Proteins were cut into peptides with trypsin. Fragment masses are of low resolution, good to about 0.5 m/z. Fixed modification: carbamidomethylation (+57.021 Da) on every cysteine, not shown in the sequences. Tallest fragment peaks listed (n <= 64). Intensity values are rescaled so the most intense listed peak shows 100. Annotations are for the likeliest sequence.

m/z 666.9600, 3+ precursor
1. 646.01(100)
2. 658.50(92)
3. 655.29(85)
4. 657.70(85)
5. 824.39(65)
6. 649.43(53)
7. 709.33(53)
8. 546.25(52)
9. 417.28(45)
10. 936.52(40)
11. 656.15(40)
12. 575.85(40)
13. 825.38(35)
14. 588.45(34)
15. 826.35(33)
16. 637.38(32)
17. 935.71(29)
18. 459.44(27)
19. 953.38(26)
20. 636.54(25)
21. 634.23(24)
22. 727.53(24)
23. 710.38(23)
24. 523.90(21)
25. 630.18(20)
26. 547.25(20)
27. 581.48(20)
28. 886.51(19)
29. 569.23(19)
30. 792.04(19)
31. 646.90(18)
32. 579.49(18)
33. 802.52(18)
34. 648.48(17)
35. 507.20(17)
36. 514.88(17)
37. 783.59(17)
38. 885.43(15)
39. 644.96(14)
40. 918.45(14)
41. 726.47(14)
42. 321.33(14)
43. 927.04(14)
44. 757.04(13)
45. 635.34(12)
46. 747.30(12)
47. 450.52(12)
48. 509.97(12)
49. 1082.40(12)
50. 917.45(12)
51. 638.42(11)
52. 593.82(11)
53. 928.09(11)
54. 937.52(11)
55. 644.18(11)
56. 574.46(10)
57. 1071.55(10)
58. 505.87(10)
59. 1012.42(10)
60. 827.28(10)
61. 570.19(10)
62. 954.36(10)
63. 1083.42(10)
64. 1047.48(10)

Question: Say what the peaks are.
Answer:
417.28	y3 +NQR
546.25	y4 +E
709.33	y5 +Y
824.39	y6 +D
953.38	y7 +E
1082.40	y8 +E
757.04	y11²⁺ +WED
885.43	y13²⁺ +KE
802.52	b6
917.45	b7 +D
459.44	b7²⁺
523.90	b8²⁺ +E
588.45	b9²⁺ +E
646.01	b10²⁺ +D
727.53	b11²⁺ +Y
792.04	b12²⁺ +E
514.88	b8-H2O²⁺
547.25	y4 iso1
710.38	y5 iso1
825.38	y6 iso1
954.36	y7 iso1
1083.42	y8 iso1

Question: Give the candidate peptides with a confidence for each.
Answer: KTKEWEDEEDYENQR
Estimated confidence: 99%

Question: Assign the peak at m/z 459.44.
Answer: The peak at m/z 459.44 comes from b7²⁺, that is, the first 7 residues (KTKEWED), charge 2+.

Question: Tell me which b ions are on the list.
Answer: b6, b7, b8, b9, b10, b11 and b12.

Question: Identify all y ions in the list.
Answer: y3, y4, y5, y6, y7, y8, y11 and y13.